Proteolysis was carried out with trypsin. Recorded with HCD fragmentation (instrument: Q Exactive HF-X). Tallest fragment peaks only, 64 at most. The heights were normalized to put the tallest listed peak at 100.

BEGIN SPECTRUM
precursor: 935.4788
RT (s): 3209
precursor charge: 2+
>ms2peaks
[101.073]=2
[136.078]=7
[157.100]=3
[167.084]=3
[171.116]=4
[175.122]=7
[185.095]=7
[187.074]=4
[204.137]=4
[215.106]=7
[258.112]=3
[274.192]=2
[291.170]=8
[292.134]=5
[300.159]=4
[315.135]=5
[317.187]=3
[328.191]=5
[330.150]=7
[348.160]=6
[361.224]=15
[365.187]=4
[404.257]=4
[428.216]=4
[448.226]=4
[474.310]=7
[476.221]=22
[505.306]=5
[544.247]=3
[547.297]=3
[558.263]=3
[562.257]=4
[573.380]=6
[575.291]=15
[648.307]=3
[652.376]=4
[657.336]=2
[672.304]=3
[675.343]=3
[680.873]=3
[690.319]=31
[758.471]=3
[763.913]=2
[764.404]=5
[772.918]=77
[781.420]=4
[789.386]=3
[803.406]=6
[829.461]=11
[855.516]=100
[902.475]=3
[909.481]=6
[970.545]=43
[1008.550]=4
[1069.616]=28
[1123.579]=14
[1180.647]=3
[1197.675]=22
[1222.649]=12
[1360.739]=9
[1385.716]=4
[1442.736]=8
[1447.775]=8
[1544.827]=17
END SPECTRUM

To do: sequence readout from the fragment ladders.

Precursor at m/z 935.4788 and 2+, hence neutral mass 1868.943 Da.

y series, reading in from the C-terminus, initial value water plus a proton (19.018):
y2 204.137: +185.119 = a gap that may be G + K (this step gives no order)
y3 291.170: +87.033 = S
y4 404.257: +113.087 = L/I
y5 505.306: +101.049 = T
y6 652.376: +147.070 = F
y7 781.420: +129.044 = E
y8 909.481: +128.061 = Q
y9 1008.550: +99.069 = V
y10 1123.579: +115.029 = D
y11 1222.649: +99.070 = V
y12 1385.716: +163.067 = Y
y13 1442.736: +57.020 = G
From the last y ion to the whole peptide (MH+): 427.21 = residues not identified by this step

Starting from a proton (1.007), the b series reads from the N-terminus:
b2 171.116: +170.109 = a gap that may be A + V, or G + L/I (this step gives no order)
b3 300.159: +129.043 = E
b4 428.216: +128.057 = Q
b6 648.307: +220.091 = a gap that may be G + Y (this step gives no order)

These steps get as far as [gap 170.109]EQGYVDVQEFTLS[gap 185.119], leaving the gaps open. L = Leu or Ile.

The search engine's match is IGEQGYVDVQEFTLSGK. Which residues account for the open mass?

170.109: IG, 170.106 by calculation
185.119: GK, 185.116 by calculation
Total: 1868.916 Da calculated, 1868.943 Da from the precursor.

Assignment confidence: near certain, 99%
Fragment matches: 204.137 y2, 291.170 y3, 404.257 y4, 505.306 y5, 652.376 y6, 781.420 y7, 909.481 y8, 1008.550 y9, 1123.579 y10, 1222.649 y11, 1385.716 y12, 1442.736 y13, 171.116 b2, 300.159 b3, 428.216 b4, 648.307 b6, 101.073 imm Q, 136.078 imm Y